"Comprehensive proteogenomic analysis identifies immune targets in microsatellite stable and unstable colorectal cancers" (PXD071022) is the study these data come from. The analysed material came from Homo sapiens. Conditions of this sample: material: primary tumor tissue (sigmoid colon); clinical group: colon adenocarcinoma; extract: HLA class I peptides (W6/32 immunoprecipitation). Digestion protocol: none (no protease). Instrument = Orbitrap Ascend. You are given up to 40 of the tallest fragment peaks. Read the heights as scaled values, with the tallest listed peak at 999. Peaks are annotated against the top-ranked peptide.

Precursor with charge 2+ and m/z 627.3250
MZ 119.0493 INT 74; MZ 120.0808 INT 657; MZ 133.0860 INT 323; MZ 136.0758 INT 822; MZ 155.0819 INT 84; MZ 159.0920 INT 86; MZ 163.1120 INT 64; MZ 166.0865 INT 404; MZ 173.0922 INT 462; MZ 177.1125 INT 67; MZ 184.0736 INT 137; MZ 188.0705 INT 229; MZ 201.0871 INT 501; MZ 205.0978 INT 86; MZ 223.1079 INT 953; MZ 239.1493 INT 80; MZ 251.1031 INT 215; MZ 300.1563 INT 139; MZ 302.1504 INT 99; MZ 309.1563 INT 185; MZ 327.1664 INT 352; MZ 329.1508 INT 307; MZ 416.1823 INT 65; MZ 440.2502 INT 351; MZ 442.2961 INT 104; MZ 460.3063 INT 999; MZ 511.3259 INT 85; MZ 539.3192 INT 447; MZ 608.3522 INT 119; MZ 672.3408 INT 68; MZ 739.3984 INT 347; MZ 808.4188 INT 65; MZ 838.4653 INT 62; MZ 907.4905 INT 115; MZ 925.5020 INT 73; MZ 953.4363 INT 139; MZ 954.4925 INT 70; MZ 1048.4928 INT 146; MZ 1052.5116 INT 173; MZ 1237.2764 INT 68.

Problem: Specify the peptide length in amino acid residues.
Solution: A total of 11 residues.

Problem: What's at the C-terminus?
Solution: Phenylalanine, written F.

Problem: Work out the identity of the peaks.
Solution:
| m/z | ion |
|---|---|
| 120.08 | Imm-F |
| 136.08 | Imm-Y |
| 166.09 | y_1 |
| 173.09 | a_2 |
| 201.09 | b_2 |
| 223.11 | SY-CO internal |
| 251.10 | SY internal |
| 300.16 | b_3 |
| 309.16 | PTQ-H2O internal |
| 327.17 | PTQ internal |
| 329.15 | y_2 |
| 416.18 | y_3 |
| 440.25 | PTQL internal |
| 539.32 | PTQLV internal |
| 739.40 | b_7 |
| 838.47 | b_8 |
| 907.49 | b_9-H2O |
| 925.50 | b_9 |
| 954.49 | y_8 |

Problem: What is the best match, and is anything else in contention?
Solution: AEVPTQLVSYF [very strong]

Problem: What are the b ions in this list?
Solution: b2, b3, b7, b8 and b9.

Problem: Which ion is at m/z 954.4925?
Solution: m/z 954.4925 is labelled y_8, which refers to the last 8 residues (PTQLVSYF), charge 1+.

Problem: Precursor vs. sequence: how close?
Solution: The m/z calculates to 627.3243, so the error is +1.2 ppm.

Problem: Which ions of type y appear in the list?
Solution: y1, y2, y3 and y8.